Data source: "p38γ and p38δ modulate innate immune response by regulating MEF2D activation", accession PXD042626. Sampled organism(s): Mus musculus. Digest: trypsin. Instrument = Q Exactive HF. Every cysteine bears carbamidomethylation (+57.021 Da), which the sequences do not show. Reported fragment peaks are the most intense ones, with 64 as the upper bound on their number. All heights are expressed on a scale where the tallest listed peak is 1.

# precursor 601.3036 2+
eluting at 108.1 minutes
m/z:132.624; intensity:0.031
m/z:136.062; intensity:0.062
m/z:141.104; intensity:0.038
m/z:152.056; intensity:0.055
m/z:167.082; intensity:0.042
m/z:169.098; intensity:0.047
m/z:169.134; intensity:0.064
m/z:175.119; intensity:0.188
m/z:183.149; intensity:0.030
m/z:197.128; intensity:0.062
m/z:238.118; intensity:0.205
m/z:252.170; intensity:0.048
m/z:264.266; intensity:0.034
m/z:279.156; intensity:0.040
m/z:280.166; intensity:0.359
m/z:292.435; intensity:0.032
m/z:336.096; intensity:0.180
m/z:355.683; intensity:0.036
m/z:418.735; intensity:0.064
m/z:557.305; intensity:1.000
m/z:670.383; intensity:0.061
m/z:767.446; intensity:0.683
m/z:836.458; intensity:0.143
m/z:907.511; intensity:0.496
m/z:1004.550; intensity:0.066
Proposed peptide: VPAS(ph)PLPGLDR
Estimated probability: 99%
PTMs: phosphorylation on S4
Calculated mass: 1200.5904 Da
Mass error: +1.9 ppm
Cleavages seen: 5 of 10
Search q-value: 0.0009
Protein match: Serine/threonine-protein kinase MARK2 (Mark2, Q05512)
Protein positions: 450-460
Protein's organism: Mus musculus
Observed mass: 1200.593 Da
Order not shown by the fragments: V1-P2, A3-S4, P7-D10
Annotated peaks:
175.12	y1
557.31	y5
279.16	y5++
670.38	y6
767.45	y7
197.13	b2
836.46	y8-H3PO4
418.74	y8-H3PO4++
1004.55	y10-H3PO4
169.13	a2
141.10	internal-PA-CO
169.10	internal-PA
336.10	internal-PAS(ph)